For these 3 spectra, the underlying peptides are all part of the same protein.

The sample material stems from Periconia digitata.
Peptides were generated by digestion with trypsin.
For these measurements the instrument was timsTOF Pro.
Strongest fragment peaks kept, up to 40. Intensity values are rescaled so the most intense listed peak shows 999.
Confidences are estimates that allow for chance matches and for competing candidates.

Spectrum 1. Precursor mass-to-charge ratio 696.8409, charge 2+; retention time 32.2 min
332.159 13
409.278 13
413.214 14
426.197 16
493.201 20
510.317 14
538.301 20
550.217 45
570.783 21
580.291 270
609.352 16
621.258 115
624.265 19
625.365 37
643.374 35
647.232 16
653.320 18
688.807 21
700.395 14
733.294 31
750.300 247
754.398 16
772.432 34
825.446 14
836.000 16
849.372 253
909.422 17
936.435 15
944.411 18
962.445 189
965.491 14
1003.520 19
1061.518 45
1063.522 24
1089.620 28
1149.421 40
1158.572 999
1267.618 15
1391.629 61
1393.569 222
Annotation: 1158.572 y11, 849.372 y8, 750.300 y7, 962.445 y9, 621.258 y6, 1061.518 y10, 550.217 y5, 625.365 b6-H2O, 643.374 b6, 772.432 b7, 1063.522 b10, 570.783 y11-H2O++, 493.201 y4, 653.320 y12++, 754.398 b7-H2O, 609.352 internal PVLVEA, 413.214 b4-H2O, 825.446 b8-H2O, 409.278 internal PVLV, 332.159 b3
Plausible peptides:
- SFPVLVEAGYSSH (confidence 99%)

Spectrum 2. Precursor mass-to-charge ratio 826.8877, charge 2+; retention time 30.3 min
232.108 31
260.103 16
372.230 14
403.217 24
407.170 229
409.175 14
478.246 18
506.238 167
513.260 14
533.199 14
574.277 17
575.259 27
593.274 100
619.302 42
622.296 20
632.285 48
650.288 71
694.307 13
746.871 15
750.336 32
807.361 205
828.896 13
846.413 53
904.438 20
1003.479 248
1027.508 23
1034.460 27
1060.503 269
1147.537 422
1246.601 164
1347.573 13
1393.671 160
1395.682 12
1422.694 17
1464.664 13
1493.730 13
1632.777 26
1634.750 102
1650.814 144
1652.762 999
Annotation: 1652.762 precursor, 1147.537 y11, 1060.503 y10, 1003.479 y9, 407.170 b3, 807.361 y7, 506.238 b4, 1246.601 y12, 1393.671 y13, 593.274 b5, 650.288 b6, 846.413 b8, 632.285 b6-H2O, 619.302 y5, 750.336 y6, 232.108 a2, 575.259 b5-H2O, 1034.460 b10, 622.296 a6, 478.246 a4, 574.277 y11++, 260.103 b2, 746.871 y14++
Plausible peptides:
- C(+57.02)VFVSGPVGMTDEVR (confidence 99%)

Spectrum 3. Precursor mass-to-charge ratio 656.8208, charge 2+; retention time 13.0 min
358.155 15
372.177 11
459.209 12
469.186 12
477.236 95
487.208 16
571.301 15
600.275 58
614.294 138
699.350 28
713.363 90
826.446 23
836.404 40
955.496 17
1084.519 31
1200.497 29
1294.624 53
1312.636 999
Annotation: 1312.636 precursor, 614.294 y6, 477.236 y5, 713.363 y7, 600.275 y11++, 836.404 b7, 1084.519 y10, 699.350 b6, 826.446 y8, 955.496 y9, 358.155 b3, 469.186 b4-H2O
Plausible peptides:
- LDEELVHGGTSR (confidence 99%)

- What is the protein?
  Ferric oxidoreductase domain-containing protein (PDIGIT_LOCUS15664, A0A9W4XZG1).

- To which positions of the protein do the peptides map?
  SFPVLVEAGYSSH (558-570), LDEELVHGGTSR (644-655), CVFVSGPVGMTDEVR (657-671).

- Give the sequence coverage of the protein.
  6% of the protein: 40 of 695 residues.